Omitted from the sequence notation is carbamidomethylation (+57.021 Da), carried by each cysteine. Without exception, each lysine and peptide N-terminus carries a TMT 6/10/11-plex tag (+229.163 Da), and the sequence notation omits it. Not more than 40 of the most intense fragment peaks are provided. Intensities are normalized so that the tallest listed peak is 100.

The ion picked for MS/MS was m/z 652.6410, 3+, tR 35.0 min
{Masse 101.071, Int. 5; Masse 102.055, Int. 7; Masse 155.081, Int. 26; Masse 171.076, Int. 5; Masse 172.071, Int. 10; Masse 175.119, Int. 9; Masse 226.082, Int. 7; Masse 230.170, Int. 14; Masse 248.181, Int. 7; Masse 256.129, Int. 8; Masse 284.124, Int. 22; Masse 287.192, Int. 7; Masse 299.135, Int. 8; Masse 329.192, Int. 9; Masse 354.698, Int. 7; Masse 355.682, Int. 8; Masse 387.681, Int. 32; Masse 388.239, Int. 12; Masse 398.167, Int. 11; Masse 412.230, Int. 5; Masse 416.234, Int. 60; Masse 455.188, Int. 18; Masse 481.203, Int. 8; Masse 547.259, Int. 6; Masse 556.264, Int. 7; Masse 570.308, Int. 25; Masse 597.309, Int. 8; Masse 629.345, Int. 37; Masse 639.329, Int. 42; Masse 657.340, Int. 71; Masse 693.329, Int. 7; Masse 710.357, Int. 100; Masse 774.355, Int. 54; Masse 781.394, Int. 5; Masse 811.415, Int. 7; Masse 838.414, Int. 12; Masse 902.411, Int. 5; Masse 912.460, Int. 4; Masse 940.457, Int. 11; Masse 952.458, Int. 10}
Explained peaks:
- y1 +R, 175.119
- y3 +GP, 329.192
- y7, 774.355
- y7(2+), 387.681
- y9 +GA, 902.411
- b1 +G, 287.192
- b2 +E, 416.234
- b4 +PG, 570.308
- b5 +S, 657.340
- b7 +PG, 811.415
- b8 +E, 940.457
- y4-CH4SO, 412.230
- y6-CH4SO, 597.309
- y7-CH4SO, 710.357
- y7-CH4SO(2+), 355.682
- y8-CH4SO, 781.394
- y9-CH4SO, 838.414
- y10-CH4SO, 952.458
- b5-H2O, 639.329
- a2, 388.239
- a5, 629.345
- a8, 912.460
- int PG, 155.081
- int P[Oxidation]G, 171.076
- int NG, 172.071
- int EPG, 284.124
- int P[Oxidation]GQ, 299.135
- int PGEN, 398.167
- int PGENG, 455.188
- Q immonium, 101.071
- E immonium, 102.055
- intact tag, 230.170
ID: GEPGSPGENGAP[Oxidation]GQM[Oxidation]GPR
Est. probability: 70%
Neutral mass: 1954.901 Da

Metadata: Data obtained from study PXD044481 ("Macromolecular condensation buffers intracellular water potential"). The sample comes from Mus musculus. Sample conditions: material: primary lung fibroblasts; tmt channels: control, hypoosmotic, hyperosmotic, low temperature, high temperature (duplicates) mixed in one run. The proteins had been digested by trypsin. How were the spectra acquired? On Q Exactive, using HCD.